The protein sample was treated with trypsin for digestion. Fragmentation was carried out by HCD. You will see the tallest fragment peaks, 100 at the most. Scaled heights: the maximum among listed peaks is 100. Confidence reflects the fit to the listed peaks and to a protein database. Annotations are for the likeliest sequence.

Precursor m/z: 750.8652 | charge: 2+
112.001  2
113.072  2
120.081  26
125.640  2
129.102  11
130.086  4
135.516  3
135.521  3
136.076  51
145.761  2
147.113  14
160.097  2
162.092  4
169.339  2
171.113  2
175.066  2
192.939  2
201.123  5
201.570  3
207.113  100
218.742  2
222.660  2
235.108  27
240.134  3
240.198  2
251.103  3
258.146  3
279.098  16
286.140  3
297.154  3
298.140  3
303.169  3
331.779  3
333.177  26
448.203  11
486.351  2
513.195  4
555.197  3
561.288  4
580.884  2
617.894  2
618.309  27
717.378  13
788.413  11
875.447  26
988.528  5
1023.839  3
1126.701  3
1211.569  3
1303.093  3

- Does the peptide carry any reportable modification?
  Negative.

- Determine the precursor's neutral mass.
  Multiplying (m/z − 1.00728) by 2 gives a neutral mass of 1499.716 Da.

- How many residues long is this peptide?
  Length: 14 residues.

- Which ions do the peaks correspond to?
  m/z 147.113: y1+ +K
m/z 333.177: y3+ +GE
m/z 448.203: y4+ +D
m/z 561.288: y5+ +L
m/z 618.309: y6+ +G
m/z 717.378: y7+ +V
m/z 788.413: y8+ +A
m/z 875.447: y9+ +S
m/z 988.528: y10+ +L
m/z 235.108: b2+ +SF
m/z 513.195: b4+ +YD
m/z 129.102: y1-H2O+
m/z 130.086: y1-NH3+
m/z 258.146: y2-H2O+
m/z 207.113: a2+
m/z 171.113: internal-AV
m/z 201.123: internal-LS
m/z 251.103: internal-YD-CO
m/z 279.098: internal-YD
m/z 286.140: internal-GLD
m/z 120.081: immonium F
m/z 136.076: immonium Y

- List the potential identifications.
  1) SFYDLSAVGLDGEK - 99%

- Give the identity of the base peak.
  m/z 207.113: a2+, the first 2 residues (SF), charge 1+, minus CO.

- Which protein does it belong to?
  Glutathione peroxidase (Gpx2, A0A0R4J111), residues 7 to 20.

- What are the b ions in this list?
  b2 and b4.